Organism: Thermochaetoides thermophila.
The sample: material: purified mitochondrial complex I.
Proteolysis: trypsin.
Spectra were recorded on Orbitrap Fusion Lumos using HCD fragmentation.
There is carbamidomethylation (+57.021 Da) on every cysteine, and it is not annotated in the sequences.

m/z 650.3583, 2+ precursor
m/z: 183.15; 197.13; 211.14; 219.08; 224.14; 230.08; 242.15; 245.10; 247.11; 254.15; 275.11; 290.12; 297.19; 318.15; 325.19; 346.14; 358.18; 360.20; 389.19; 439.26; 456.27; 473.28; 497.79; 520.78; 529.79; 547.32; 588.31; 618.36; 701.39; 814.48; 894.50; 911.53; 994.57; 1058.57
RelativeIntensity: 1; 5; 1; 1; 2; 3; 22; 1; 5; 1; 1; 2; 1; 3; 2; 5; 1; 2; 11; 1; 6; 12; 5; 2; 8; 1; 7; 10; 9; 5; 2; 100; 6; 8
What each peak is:
y3	360.20
y4	473.28
y5	588.31
y6	701.39
y7	814.48
y8	911.53
y8²⁺	456.27
y9	1058.57
y9²⁺	529.79
b3	242.15
b4	389.19
y8-NH3	894.50
y9-CH4SO	994.57
y9-CH4SO²⁺	497.79
y9-H2O²⁺	520.78
b3-H2O	224.14
b4-CH4SO	325.19
precursor-CH4SO²⁺	618.36
internal PL-CO	183.15
internal PL	211.14
internal M(+15.99)P	245.10
internal VM(+15.99)	247.11
internal AVM(+15.99)	318.15
internal M(+15.99)PL	358.18
internal PLLD	439.26
Peptide: AAVM(+15.99)PLLDLGQR
Est. probability: 99%
Molecular formula: C56H98N16O17S
Theoretical neutral mass: 1298.7017 Da
Mass error: +0.3 ppm
Matched intensity: 92%
Cleavages seen: 7 of 11
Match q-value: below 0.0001
Protein: Uncharacterized protein (CTHT_0052320, G0SDM6)
Protein's organism: Chaetomium thermophilum